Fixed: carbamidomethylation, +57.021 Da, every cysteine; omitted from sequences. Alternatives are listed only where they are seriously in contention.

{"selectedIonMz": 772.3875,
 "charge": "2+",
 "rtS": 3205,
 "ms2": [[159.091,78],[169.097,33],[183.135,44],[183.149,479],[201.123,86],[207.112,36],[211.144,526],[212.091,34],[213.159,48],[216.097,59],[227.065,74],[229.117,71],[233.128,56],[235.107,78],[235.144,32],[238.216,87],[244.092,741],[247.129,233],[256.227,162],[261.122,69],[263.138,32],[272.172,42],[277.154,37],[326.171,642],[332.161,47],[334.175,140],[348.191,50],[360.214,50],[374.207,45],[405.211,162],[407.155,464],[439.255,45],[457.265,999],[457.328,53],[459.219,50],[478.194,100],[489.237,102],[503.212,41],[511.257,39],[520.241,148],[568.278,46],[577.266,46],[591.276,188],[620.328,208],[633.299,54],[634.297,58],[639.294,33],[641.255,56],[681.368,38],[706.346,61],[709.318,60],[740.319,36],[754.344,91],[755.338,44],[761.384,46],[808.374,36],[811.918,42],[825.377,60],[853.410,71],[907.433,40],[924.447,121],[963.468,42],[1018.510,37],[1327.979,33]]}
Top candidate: DQYIAYVAYPLDL
Match probability: 99%
Modified residues: none; Elemental formula: C74H106N14O22; Calculated mass: 1542.7606 Da; Matched intensity: 79%; Neutral mass: 1542.760 Da
What each peak is: 183.149 = internal PL-CO; 207.112 = internal AY-CO; 211.144 = internal PL; 216.097 = a2; 227.065 = b2-NH3; 229.117 = y2-H2O; 233.128 = internal YP-CO; 235.107 = internal AY; 235.144 = internal YV-CO; 244.092 = b2; 247.129 = y2; 261.122 = internal YP; 263.138 = internal YV; 277.154 = internal YI; 326.171 = internal PLD; 332.161 = internal AYP; 334.175 = internal AYV; 348.191 = internal YIA; 360.214 = y3; 374.207 = internal YPL; 405.211 = internal QYI; 407.155 = b3; 439.255 = y4-H2O; 457.265 = y4; 489.237 = internal YPLD; 503.212 = b4-NH3; 511.257 = internal YIAY; 520.241 = b4; 591.276 = b5; 620.328 = y5; 754.344 = b6; 853.410 = b7; 924.447 = b8

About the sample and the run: The sample was sourced from Nicotiana benthamiana. Recorded for this sample: material: leaf; treatment: biotin labelling; time: 30 min; extract: streptavidin enrichment of biotinylated proteins. Digestion protease: trypsin. Precursors were fragmented using HCD; instrument: Q Exactive.